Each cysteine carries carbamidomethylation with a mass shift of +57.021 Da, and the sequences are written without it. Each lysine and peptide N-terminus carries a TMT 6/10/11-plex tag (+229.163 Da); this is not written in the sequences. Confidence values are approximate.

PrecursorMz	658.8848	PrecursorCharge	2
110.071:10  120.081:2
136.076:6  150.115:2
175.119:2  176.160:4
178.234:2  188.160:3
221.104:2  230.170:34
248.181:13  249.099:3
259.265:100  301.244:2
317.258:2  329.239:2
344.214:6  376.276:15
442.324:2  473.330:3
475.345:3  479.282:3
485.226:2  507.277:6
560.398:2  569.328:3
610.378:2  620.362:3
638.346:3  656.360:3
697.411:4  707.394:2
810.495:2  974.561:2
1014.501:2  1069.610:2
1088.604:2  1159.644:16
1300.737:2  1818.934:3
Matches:
- NYISSFK [99%]
Modifications: only the fixed ones; Calculated mass: 1315.7542 Da; Error: +0.7 ppm; Bonds covered: 5 of 6; Protein match: Uncharacterized membrane protein YobI (yobI, O34784); Species: Bacillus subtilis; Order not fixed by the main ion series: S5-F6
Interpreted peaks: imm(F) at 120.081; imm(Y) at 136.076; whole tag at 230.170; b1 at 344.214; y1 at 376.276; a2 at 479.282; b2 at 507.277; y3 at 610.378; b3 at 620.362; y4 at 697.411; b4 at 707.394; y5 at 810.495

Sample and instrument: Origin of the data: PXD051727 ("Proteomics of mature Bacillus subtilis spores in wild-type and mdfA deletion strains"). The material is from Bacillus subtilis PY79. Sample conditions: strain: PY79; material: mature spores; extract: high pH reversed-phase peptide fraction; fraction: 6. Proteins were subjected to digestion with trypsin. What were the spectra measured on? Orbitrap Fusion.